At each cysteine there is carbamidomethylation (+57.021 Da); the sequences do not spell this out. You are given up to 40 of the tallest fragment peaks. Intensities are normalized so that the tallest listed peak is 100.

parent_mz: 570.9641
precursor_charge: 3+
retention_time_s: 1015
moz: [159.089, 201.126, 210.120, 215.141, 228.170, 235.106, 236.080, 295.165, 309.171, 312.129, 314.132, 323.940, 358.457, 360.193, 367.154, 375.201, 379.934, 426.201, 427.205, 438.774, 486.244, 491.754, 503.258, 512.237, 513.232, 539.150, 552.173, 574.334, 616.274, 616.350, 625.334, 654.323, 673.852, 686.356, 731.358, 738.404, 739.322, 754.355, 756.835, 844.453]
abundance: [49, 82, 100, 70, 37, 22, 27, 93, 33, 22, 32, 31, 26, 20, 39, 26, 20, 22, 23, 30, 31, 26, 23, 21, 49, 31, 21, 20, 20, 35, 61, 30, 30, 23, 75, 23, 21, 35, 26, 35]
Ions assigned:
375.201  y3 +NNK
503.258  y4 +Q
616.350  y5 +L
731.358  y6 +D
844.453  y7 +L
686.356  y12++
754.355  b7
215.141  a2
512.237  internal PPDTT
Sequences that fit:
1. ELPPDTTLLDLQNNK | 0.99
Precursor error: -7.7 ppm
Backbone bonds with an ion: 7 of 14
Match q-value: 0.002
Precursor neutral mass: 1709.870 Da
Order not fixed by the main ion series: E1-P3, P4-T7, N13-K15

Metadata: Proteins were subjected to digestion with trypsin.